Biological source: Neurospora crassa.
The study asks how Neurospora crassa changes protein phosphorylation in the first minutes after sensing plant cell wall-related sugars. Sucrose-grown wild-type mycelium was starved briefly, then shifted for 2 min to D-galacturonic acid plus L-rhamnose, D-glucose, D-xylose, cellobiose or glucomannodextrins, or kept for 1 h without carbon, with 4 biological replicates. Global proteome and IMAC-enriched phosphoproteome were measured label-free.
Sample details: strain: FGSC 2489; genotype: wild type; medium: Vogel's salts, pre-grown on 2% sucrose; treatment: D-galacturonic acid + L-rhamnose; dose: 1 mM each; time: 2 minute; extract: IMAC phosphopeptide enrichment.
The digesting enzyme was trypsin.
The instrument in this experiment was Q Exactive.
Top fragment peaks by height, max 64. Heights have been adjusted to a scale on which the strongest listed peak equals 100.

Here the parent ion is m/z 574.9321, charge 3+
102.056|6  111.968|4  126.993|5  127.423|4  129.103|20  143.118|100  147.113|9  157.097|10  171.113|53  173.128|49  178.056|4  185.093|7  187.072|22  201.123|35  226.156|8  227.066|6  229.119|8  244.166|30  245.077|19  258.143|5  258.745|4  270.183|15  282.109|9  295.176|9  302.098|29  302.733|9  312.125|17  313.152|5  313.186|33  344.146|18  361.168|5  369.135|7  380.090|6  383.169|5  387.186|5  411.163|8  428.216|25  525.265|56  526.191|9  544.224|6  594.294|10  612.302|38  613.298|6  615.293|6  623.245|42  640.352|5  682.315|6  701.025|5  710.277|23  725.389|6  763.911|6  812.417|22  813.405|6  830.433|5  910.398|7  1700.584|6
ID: AVVEDEGISLSPDS[Phospho]PK
Chance of being right: 0.99
Modified residues: phosphorylation on S14 | Elemental formula: C70H116N17O31P | Calculated mass: 1721.7761 Da | Matched intensity: 85% | Cleavages seen: 9 of 15 | Source protein: AMP-activated protein kinase glycogen-binding domain-containing protein (NCU06247, Q7SBR0) | Location: 1139-1154
Peak annotations: 143.12 = a2; 525.27 = y5-H3PO4; 171.11 = b2; 173.13 = internal IS-CO; 623.25 = y5; 612.30 = y6-H3PO4; 201.12 = internal IS; 313.19 = y3-H3PO4; 244.17 = y2; 302.10 = internal DEG; 428.22 = y4-H3PO4; 710.28 = y6; 812.42 = y8-H3PO4; 187.07 = internal EG; 129.10 = y1-H2O; 245.08 = internal ED; 344.15 = internal VED; 312.13 = y5^2; 270.18 = b3; 157.10 = y3-H3PO4^2; 147.11 = y1; 526.19 = y4; 411.16 = y3; 226.16 = y2-H2O; 229.12 = internal VE; 910.40 = y8; 185.09 = internal SP; 227.07 = internal ED-H2O; 102.06 = imm. E; 725.39 = y7-H3PO4; 813.41 = b8; 258.14 = internal GIS; 387.19 = internal EGIS